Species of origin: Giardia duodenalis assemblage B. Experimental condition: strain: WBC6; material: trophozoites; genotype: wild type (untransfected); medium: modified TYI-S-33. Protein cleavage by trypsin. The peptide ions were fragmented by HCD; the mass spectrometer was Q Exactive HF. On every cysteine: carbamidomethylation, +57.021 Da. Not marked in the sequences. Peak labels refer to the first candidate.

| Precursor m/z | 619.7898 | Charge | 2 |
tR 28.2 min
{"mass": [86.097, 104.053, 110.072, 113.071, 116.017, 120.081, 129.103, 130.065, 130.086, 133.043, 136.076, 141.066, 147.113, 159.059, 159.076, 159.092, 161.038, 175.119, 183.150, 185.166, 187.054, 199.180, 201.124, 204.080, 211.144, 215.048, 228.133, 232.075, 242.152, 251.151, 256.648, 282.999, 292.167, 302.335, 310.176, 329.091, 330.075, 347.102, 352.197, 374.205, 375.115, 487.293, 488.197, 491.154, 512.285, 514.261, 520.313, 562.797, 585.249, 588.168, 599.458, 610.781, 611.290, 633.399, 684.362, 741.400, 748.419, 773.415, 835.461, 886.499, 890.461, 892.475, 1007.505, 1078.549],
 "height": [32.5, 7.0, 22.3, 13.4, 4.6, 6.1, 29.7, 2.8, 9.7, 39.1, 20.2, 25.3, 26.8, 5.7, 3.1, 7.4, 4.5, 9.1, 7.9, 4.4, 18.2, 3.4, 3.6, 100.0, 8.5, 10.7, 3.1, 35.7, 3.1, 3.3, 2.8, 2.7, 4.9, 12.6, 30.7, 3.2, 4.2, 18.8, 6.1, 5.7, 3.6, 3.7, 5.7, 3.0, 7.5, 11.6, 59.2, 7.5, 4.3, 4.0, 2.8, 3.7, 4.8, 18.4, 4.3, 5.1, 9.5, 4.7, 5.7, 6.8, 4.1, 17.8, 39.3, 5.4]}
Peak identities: 86.10 (imm(L/I)), 129.10 (y1-H2O), 130.09 (y1-NH3), 133.04 (a1), 136.08 (imm(Y)), 147.11 (y1), 183.15 (int LP-CO), 204.08 (a2), 211.14 (int LP), 232.08 (b2), 292.17 (y2-H2O), 310.18 (y2), 329.09 (b3-H2O), 347.10 (b3), 374.21 (int PIY), 375.12 (int DGSD), 487.29 (int LPIY), 491.15 (b5), 520.31 (y4), 588.17 (b6-H2O), 610.78 (precursor-H2O 2+), 633.40 (y5), 748.42 (y6), 835.46 (y7), 892.48 (y8), 1007.51 (y9), 1078.55 (y10)
Rank 1: CADGSDLPIYK
Posterior probability: 99%
Lower-ranked matches: none in contention
Molecular formula: C53H83N13O19S
Calculated mass: 1237.5649 Da
Matched intensity: 68%
Cleavages seen: 9 of 10
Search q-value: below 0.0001
Measured neutral mass: 1237.565 Da
Stretches of unproven order: P8-I9